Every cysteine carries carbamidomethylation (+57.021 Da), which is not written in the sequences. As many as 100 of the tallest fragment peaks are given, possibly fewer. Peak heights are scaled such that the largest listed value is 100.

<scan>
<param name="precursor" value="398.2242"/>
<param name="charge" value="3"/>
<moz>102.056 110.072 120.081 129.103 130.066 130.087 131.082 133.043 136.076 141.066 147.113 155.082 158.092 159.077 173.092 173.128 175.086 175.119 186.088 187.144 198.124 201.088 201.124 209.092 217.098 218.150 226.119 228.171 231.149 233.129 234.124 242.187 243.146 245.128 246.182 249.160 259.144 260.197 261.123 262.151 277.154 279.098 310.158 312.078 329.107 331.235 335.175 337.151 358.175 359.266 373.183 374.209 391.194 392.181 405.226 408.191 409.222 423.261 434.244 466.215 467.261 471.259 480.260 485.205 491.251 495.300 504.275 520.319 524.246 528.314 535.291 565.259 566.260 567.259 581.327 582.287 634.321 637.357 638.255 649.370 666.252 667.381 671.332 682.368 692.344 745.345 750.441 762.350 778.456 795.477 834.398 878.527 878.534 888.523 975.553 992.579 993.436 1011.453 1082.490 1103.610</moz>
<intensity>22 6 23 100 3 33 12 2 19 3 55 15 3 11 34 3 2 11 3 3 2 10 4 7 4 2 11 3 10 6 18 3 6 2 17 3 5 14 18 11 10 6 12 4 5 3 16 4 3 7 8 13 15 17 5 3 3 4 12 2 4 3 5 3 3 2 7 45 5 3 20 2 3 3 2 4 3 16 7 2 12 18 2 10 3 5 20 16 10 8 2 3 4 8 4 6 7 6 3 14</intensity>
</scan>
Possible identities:
  AENKIDYLVK [secure]
Modifications: none
Chemical formula: C54H89N13O17
Theoretical neutral mass: 1191.6499 Da
Precursor error: +0.7 ppm
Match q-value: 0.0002
Protein: Adenylosuccinate synthetase (Tb11.02.1120, Q386E7)
Residues: 268-277
Organism: Trypanosoma brucei
Order not shown by the fragments: A1-E2
Ion assignments: 147.113: y1; 246.182: y2; 359.266: y3; 637.357: y5; 750.441: y6; 878.534: y7; 992.579: y8; 201.088: b2; 671.332: b6; 834.398: b7; 129.103: y1-H2O; 130.087: y1-NH3; 228.171: y2-H2O; 975.553: y8-NH3; 1103.610: y9-H2O; 173.092: a2; 392.181: internal IDY; 471.259: internal NKID; 491.251: internal DYLV; 102.056: E immonium; 136.076: Y immonium

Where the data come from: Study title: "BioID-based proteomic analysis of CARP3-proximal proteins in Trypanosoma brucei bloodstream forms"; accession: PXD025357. The sample material stems from Trypanosoma brucei. Experimental condition: material: cells; time: bloodstream form. The sample was digested using trypsin. Note that the instrument was Q Exactive. The peak lists were processed by MaxQuant, which moves fragments of known charge to their 1+ m/z.